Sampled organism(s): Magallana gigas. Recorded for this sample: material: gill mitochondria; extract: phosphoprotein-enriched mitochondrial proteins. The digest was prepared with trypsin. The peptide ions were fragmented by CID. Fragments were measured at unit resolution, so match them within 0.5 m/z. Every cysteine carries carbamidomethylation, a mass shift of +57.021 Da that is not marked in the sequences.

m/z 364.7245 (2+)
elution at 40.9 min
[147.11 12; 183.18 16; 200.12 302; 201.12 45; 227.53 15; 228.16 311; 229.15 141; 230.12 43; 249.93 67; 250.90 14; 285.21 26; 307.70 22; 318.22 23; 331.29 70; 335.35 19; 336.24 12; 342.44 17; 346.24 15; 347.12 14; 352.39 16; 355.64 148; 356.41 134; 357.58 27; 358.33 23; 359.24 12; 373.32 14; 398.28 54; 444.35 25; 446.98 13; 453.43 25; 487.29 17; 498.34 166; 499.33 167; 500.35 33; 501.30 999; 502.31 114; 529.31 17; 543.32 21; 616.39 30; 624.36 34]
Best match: NIGLGVR
Confidence in the match: 95%
PTMs: none | Error: +0.5 ppm | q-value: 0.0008 | Neutral mass: 727.434 Da | Order not fixed by the main ion series: G5-R7
Annotation: 501.30 [y5] | 228.16 [b2] | 200.12 [a2] | 355.64 [prec-H2O++] | 502.31 [y5 isotope] | 331.29 [y3] | 398.28 [b4] | 285.21 [b3] | 444.35 [y4] | 307.70 [y6++]